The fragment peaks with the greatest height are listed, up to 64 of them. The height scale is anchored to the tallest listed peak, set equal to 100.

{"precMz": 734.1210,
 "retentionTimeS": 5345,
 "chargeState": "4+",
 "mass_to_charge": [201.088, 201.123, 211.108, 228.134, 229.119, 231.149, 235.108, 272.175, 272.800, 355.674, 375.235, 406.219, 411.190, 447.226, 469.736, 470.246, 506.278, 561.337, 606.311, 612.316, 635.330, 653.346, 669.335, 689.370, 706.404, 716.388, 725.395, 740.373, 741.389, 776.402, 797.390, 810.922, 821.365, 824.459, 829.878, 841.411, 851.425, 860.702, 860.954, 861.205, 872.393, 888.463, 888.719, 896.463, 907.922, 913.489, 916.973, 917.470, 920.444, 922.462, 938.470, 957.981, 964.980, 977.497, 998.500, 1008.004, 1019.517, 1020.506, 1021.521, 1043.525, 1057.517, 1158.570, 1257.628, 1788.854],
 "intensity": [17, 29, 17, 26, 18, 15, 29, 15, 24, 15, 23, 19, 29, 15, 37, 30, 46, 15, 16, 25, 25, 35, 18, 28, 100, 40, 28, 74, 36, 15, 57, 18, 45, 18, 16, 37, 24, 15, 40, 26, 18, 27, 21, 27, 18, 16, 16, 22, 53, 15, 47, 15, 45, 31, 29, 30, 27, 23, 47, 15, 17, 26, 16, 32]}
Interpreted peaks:
- 375.235: y3 +SLR
- 506.278: y4 +M
- 653.346: y5 +F
- 740.373: y6 +S
- 841.411: y7 +T
- 938.470: y8 +P
- 469.736: y8++
- 1158.570: y10 +GY
- 1257.628: y11 +V
- 957.981: y17++
- 821.365: b7
- 411.190: b7++
- 920.444: b8 +V
- 1019.517: b9 +V
- 888.463: b16++
- 916.973: b17++ +G
- 998.500: b18++ +Y
- 635.330: y5-H2O
- 741.389: y13-NH3++
- 228.134: a3
- 917.470: b17++ isotope
Best candidate: SPAHWNQVVSEAEKIVGYPTSFMSLR 90%
Modifications: none | Formula: C132H201N35O39S | Monoisotopic mass: 2932.4542 Da | Precursor mass error: +0.2 ppm | Cleavages seen: 12 of 25 | Protein match: All trans-polyprenyl-diphosphate synthase PDSS2 (PDSS2, Q86YH6) | Protein positions: 45-70 | Species: Homo sapiens

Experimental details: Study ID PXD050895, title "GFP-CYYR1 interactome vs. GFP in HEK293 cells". The sample was prepared from Homo sapiens. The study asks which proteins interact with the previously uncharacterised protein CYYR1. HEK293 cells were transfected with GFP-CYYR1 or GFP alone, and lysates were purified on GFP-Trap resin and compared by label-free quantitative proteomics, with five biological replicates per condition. Conditions of this sample: strain: HEK293; material: cell lysate; extract: GFP-Trap affinity pull-down. Peptides were generated by digestion with trypsin. Peptides were fragmented with HCD and the spectra were recorded on Q Exactive HF-X.